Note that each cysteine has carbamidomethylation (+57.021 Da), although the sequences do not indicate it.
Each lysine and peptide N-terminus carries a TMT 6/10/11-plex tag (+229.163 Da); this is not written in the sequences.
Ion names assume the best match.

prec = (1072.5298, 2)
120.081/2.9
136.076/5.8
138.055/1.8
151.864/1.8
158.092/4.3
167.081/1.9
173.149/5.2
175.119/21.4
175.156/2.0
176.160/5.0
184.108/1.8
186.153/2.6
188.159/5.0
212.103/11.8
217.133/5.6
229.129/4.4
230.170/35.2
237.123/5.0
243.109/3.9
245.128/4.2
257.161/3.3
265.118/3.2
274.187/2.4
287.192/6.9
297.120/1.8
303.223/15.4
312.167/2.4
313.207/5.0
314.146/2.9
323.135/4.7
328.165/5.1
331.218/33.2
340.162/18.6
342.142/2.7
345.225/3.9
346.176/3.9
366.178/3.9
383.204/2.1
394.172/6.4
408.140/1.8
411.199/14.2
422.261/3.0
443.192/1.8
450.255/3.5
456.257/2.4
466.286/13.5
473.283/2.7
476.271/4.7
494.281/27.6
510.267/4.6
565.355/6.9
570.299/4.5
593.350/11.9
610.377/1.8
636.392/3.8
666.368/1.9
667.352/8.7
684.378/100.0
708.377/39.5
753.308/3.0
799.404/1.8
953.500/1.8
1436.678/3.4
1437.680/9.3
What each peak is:
F immonium: 120.081
Y immonium: 136.076
y1-NH3: 158.092
y1: 175.119
internal PN-CO: 184.108
internal PN: 212.103
internal PF-CO: 217.133
whole tag: 230.170
internal TY-CO: 237.123
internal NQ: 243.109
internal PF: 245.128
y2-NH3: 257.161
internal TY: 265.118
y2: 274.187
a1: 303.223
internal NQA: 314.146
internal PFT-H2O: 328.165
b1: 331.218
internal PNQ: 340.162
y3: 345.225
internal PFT: 346.176
internal YED: 408.140
internal PNQA: 411.199
y4-NH3: 456.257
a2: 466.286
y4: 473.283
b2-H2O: 476.271
b2: 494.281
internal PNQAV: 510.267
a3: 565.355
y5-NH3: 570.299
b3: 593.350
y6-NH3: 667.352
y6: 684.378
b4: 708.377
internal PFTYED: 753.308
y7: 799.404
y12: 1436.678
Potential peptides: {"TYVDPFTYEDPNQAVR": "99%"}
Formula: C94[13C]4H143N22[15N]O31 | Calculated monoisotopic mass: 2143.0425 Da | Precursor error: +1.2 ppm | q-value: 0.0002 | Taxon: Rattus norvegicus | Neutral mass: 2143.045 Da | Order taken from the database: P5-E9, P11-N12

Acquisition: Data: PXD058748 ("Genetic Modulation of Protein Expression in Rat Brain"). Taxonomy: Rattus norvegicus. The sample: material: whole brain. Digestion: trypsin. Spectra from Orbitrap Fusion, fragmentation method HCD.